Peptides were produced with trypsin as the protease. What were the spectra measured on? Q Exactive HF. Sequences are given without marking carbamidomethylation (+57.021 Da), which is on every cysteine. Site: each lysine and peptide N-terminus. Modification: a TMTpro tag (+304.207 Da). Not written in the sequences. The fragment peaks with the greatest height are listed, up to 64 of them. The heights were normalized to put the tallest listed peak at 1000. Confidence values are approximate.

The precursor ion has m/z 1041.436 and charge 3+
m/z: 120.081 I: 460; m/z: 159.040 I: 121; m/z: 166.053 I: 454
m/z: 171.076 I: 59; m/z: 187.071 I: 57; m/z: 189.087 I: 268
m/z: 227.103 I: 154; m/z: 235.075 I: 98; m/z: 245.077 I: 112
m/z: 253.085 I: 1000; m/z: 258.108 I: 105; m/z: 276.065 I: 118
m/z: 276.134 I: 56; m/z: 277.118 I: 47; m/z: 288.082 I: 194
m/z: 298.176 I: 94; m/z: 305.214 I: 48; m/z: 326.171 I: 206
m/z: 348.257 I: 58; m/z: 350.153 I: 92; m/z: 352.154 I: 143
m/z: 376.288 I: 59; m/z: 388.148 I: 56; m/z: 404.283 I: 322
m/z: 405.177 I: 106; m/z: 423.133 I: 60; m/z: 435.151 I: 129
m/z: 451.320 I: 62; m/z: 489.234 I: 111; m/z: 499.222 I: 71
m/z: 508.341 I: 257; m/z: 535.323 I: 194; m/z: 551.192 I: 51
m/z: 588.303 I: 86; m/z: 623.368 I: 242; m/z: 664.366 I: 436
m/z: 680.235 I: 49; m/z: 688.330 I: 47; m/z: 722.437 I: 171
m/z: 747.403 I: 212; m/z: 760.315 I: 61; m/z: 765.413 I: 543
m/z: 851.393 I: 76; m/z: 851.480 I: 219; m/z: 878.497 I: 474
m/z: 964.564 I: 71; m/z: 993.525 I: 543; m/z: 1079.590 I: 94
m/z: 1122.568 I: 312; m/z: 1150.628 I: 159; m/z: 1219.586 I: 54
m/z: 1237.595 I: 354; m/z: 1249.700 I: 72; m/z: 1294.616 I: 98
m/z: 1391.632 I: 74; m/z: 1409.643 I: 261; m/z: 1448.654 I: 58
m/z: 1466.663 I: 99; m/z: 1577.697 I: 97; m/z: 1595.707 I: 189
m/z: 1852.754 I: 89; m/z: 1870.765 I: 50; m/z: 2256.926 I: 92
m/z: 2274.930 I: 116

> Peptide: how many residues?
24 residues long.

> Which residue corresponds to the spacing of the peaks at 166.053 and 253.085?
The step is 87.032; serine (S) has residue mass 87.032 and matches it.

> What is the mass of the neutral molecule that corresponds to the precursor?
From (m/z − 1.00728) × 3 we get 3121.286 Da.

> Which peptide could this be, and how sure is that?
VMETLDEDGDGECDFQEFMAFVSM[+15.9949] (confident)

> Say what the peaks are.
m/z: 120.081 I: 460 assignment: imm F; m/z: 159.040 I: 121 assignment: unassigned; m/z: 166.053 I: 454 assignment: y1+
m/z: 171.076 I: 59 assignment: unassigned; m/z: 187.071 I: 57 assignment: int(GE); m/z: 189.087 I: 268 assignment: y2-CH4SO+
m/z: 227.103 I: 154 assignment: unassigned; m/z: 235.075 I: 98 assignment: y2-H2O+; m/z: 245.077 I: 112 assignment: int(DE)
m/z: 253.085 I: 1000 assignment: y2+; m/z: 258.108 I: 105 assignment: int(QE); m/z: 276.065 I: 118 assignment: int(CD)
m/z: 276.134 I: 56 assignment: int(FQ); m/z: 277.118 I: 47 assignment: int(EF); m/z: 288.082 I: 194 assignment: int(DGD)
m/z: 298.176 I: 94 assignment: unassigned; m/z: 305.214 I: 48 assignment: whole tag; m/z: 326.171 I: 206 assignment: unassigned
m/z: 348.257 I: 58 assignment: unassigned; m/z: 350.153 I: 92 assignment: int(FMA); m/z: 352.154 I: 143 assignment: y3+
m/z: 376.288 I: 59 assignment: a1+; m/z: 388.148 I: 56 assignment: unassigned; m/z: 404.283 I: 322 assignment: b1+
m/z: 405.177 I: 106 assignment: int(FQE); m/z: 423.133 I: 60 assignment: int(CDF); m/z: 435.151 I: 129 assignment: unassigned
m/z: 451.320 I: 62 assignment: unassigned; m/z: 489.234 I: 111 assignment: unassigned; m/z: 499.222 I: 71 assignment: y4+
m/z: 508.341 I: 257 assignment: unassigned; m/z: 535.323 I: 194 assignment: b2+; m/z: 551.192 I: 51 assignment: int(CDFQ)
m/z: 588.303 I: 86 assignment: unassigned; m/z: 623.368 I: 242 assignment: unassigned; m/z: 664.366 I: 436 assignment: b3+
m/z: 680.235 I: 49 assignment: unassigned; m/z: 688.330 I: 47 assignment: unassigned; m/z: 722.437 I: 171 assignment: unassigned
m/z: 747.403 I: 212 assignment: b4-H2O+; m/z: 760.315 I: 61 assignment: unassigned; m/z: 765.413 I: 543 assignment: b4+
m/z: 851.393 I: 76 assignment: unassigned; m/z: 851.480 I: 219 assignment: unassigned; m/z: 878.497 I: 474 assignment: b5+
m/z: 964.564 I: 71 assignment: unassigned; m/z: 993.525 I: 543 assignment: b6+; m/z: 1079.590 I: 94 assignment: unassigned
m/z: 1122.568 I: 312 assignment: b7+; m/z: 1150.628 I: 159 assignment: unassigned; m/z: 1219.586 I: 54 assignment: b8-H2O+
m/z: 1237.595 I: 354 assignment: b8+; m/z: 1249.700 I: 72 assignment: unassigned; m/z: 1294.616 I: 98 assignment: b9+
m/z: 1391.632 I: 74 assignment: b10-H2O+; m/z: 1409.643 I: 261 assignment: b10+; m/z: 1448.654 I: 58 assignment: b11-H2O+
m/z: 1466.663 I: 99 assignment: b11+; m/z: 1577.697 I: 97 assignment: b12-H2O+; m/z: 1595.707 I: 189 assignment: b12+
m/z: 1852.754 I: 89 assignment: b14-H2O+; m/z: 1870.765 I: 50 assignment: b14+; m/z: 2256.926 I: 92 assignment: b17-H2O+
m/z: 2274.930 I: 116 assignment: b17+